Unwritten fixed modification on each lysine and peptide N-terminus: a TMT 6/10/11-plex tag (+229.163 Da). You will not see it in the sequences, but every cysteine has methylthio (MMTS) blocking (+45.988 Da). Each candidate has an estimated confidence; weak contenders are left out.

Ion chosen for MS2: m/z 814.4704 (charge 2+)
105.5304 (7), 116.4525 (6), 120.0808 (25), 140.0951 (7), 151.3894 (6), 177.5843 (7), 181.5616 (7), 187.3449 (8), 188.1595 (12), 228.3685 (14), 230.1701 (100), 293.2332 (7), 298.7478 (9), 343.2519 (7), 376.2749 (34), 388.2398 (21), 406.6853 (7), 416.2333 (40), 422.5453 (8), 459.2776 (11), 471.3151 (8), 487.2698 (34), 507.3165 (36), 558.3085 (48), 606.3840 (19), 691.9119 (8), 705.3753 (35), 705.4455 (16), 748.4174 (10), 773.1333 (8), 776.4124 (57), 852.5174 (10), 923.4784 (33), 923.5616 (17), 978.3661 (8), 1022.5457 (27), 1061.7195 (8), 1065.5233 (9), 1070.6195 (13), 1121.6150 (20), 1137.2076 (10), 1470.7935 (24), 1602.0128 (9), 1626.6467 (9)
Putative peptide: GEAAFAFVVMK
Estimated probability: 0.99
Close rivals: none
Elemental formula: C71[13C]8H124N14[15N]2O18S
Monoisotopic mass: 1626.9209 Da
Mass error: +3.3 ppm
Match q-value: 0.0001
Observed mass: 1626.926 Da
Labelled peaks: 120.0808: imm F | 230.1701: whole tag | 376.2749: y1 | 388.2398: a2 | 416.2333: b2 | 459.2776: a3 | 487.2698: b3 | 507.3165: y2 | 558.3085: b4 | 606.3840: y3 | 705.3753: b5 | 705.4455: y4 | 748.4174: a6 | 776.4124: b6 | 852.5174: y5 | 923.4784: b7 | 923.5616: y6 | 1022.5457: b8 | 1070.6195: y7 | 1121.6150: b9

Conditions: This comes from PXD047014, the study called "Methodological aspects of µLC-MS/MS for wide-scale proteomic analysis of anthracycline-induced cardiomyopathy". Sample: Oryctolagus cuniculus. Protease: trypsin. Instrument and fragmentation method: Q Exactive, HCD.